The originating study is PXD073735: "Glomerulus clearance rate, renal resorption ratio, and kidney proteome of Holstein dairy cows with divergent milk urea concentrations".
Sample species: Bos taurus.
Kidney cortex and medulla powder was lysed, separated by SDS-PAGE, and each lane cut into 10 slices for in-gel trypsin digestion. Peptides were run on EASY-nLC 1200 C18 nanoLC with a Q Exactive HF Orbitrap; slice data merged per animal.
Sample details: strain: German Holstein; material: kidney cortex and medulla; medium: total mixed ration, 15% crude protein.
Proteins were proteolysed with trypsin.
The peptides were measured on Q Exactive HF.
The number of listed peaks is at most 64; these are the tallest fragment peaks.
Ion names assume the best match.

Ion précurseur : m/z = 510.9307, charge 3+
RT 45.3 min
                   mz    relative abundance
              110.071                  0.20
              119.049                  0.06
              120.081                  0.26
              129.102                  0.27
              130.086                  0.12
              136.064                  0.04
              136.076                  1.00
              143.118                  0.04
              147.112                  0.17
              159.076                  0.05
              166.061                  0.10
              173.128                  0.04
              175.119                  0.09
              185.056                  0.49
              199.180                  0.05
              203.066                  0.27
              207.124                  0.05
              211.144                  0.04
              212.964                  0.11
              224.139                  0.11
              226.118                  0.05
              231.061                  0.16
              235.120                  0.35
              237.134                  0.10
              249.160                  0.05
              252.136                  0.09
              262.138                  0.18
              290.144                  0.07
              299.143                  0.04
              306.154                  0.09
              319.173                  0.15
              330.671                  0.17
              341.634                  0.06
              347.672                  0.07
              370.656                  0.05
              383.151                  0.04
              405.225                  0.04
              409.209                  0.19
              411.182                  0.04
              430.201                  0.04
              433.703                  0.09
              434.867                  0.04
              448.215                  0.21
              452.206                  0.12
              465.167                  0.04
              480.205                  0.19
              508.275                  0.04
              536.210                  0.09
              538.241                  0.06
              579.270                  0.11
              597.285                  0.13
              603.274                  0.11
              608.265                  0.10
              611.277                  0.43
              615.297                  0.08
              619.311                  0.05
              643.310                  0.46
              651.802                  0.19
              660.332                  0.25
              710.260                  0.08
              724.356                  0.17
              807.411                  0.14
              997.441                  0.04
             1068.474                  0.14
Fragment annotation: imm(Y) = 136.076, y5+ = 611.277, y4+ = 448.215, imm(H) = 110.071, y6+ = 724.356, y3+ = 319.173, b7+ = 807.411, b5+ = 597.285, b5-H2O+ = 579.270, b2+ = 237.134, y1+ = 175.119, b5-H2O++ = 290.144, b6++ = 347.672, y4-H2O+ = 430.201, b5++ = 299.143, b3+ = 411.182
Likeliest peptide: VHC(+71.04)VSPLLYESGR (99%)
PTMs: propionamide on C3; Elemental formula: C67H107N19O20S; Cleavages seen: 9 of 12; Taxon: Bos taurus; Neutral mass: 1529.770 Da